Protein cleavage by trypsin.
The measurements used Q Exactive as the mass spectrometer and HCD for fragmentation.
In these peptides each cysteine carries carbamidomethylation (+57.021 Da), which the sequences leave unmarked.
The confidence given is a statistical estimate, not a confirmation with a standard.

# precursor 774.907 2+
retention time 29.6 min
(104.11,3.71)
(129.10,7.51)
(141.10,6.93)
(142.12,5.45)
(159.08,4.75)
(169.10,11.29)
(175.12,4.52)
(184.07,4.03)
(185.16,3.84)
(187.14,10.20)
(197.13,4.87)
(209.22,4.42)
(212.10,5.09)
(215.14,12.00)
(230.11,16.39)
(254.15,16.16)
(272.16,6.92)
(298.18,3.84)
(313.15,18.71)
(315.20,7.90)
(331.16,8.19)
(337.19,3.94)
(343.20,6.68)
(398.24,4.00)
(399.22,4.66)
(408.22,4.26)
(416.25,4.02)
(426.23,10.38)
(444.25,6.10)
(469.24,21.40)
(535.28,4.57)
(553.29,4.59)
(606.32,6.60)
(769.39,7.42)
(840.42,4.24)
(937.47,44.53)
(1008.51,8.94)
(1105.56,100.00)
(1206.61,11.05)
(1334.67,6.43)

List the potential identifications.
LTGATPAPAYASSVSR
Confidence in the match: 99%

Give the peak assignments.
1105.56	y11+
937.47	y9+
469.24	y9++
230.11	internal-TGA
254.15	b3-H2O+
215.14	b2+
169.10	internal-PA
1206.61	y12+
426.23	b5-H2O+
187.14	a2+
1008.51	y10+
331.16	internal-TGAT
315.20	a4+
769.39	y7+
141.10	internal-PA-CO
272.16	b3+
343.20	b4+
606.32	y6+
1334.67	y14+
444.25	b5+
212.10	internal-TGA-H2O
197.13	b2-H2O+
159.08	internal-TG
553.29	y11++
535.28	y5+
175.12	y1+
840.42	y8+
416.25	a5+
337.19	internal-PAPA

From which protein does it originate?
alkaline phosphatase (A0A1I8IPA2), residues 211 to 226 (other genes whose proteins hold it: 4).